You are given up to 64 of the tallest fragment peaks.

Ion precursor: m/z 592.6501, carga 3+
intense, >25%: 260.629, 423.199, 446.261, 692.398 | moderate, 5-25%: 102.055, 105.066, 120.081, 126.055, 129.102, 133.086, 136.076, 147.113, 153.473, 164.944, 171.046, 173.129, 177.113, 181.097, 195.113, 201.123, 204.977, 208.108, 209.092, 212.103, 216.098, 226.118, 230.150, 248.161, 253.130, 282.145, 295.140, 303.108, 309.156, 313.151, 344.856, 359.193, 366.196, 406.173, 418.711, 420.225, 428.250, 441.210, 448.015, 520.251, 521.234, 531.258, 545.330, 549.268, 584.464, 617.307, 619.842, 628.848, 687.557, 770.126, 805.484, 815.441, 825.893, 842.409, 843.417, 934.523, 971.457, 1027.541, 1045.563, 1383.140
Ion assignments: -
Interpretation: no peptide assigned

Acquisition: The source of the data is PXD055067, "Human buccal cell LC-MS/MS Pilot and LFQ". The origin of the sample is Homo sapiens. Sample details: material: buccal epithelial cells; clinical group: healthy control. Cleaved with trypsin. Peptides were fragmented with HCD and the spectra were recorded on Q Exactive HF-X.